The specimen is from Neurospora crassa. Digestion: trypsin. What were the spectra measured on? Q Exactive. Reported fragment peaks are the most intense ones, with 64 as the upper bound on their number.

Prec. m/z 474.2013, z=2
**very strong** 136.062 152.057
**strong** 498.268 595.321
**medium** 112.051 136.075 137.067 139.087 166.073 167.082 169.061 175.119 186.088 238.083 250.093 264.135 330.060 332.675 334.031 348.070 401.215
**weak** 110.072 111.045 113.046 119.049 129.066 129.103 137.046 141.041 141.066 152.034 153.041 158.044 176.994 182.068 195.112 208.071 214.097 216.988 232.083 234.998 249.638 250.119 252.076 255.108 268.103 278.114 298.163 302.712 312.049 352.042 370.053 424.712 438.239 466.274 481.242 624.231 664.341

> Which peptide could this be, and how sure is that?
1. GQS[+79.9663]PPPER (prob. 99%)

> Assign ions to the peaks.
y1 +R 175.119, y3 +PE 401.215, y4 +P 498.268, y4(2+) 249.638, y5 +P 595.321, y5(2+) 298.163, b2 +GQ 186.088, y4-17 481.242, y6-98 664.341, y6-98(2+) 332.675, b2-17 169.061, b3-98 255.108

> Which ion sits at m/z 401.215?
The peak at m/z 401.215 belongs to y3, i.e. the last 3 residues (PER), charge 1+.